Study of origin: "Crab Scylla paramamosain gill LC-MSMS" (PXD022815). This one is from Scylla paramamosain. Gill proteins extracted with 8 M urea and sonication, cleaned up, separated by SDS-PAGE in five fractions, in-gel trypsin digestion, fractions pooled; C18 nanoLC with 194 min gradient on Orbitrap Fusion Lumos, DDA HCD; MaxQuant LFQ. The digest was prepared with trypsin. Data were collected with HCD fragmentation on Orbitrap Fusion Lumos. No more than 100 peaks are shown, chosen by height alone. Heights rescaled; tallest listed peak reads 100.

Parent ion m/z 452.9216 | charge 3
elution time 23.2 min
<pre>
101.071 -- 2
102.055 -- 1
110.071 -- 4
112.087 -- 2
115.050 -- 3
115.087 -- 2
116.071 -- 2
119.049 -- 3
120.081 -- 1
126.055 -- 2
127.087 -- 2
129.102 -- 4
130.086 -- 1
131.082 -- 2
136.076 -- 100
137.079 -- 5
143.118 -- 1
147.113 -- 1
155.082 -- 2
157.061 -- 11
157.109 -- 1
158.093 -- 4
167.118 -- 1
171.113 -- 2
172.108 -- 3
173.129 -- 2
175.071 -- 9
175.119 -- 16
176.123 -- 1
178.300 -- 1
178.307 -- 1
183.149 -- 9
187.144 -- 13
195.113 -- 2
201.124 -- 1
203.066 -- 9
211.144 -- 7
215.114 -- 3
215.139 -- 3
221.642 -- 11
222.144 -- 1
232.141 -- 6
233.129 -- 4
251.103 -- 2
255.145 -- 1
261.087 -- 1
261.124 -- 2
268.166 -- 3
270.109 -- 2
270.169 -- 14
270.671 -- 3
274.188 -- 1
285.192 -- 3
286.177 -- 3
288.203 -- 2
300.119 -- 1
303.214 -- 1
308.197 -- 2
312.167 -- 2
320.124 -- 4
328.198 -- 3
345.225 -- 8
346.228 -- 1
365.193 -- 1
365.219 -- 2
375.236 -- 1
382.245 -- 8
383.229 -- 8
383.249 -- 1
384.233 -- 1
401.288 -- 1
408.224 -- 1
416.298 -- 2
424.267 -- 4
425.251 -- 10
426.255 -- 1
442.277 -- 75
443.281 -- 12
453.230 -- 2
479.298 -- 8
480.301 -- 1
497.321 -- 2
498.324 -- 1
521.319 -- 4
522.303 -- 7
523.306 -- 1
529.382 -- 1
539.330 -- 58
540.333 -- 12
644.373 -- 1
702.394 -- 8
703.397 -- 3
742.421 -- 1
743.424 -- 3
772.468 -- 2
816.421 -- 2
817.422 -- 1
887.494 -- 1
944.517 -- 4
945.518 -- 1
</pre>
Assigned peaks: immonium E at 102.06, immonium R-NH3 at 112.09, y1-H2O at 129.10, y1-NH3 at 130.09, y1 at 147.11, a2 at 187.14, b2 at 215.14, y2 at 303.21, y3 at 416.30, y4 at 529.38, y6 at 772.47, y7 at 887.49, y8 at 944.52, y8 isotope at 945.52
ID: TLTPGDNEIIRK
P(correct): 0.90
Other candidates: nothing close
Mods: none | Molecular formula: C58H101N17O20 | Calculated monoisotopic mass: 1355.7409 Da | Precursor mass error: +1.5 ppm | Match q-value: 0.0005 | Protein's organism: Scylla paramamosain | Neutral mass: 1355.743 Da | Residues the ladder does not order: T1-L2, T3-P4, N7-E8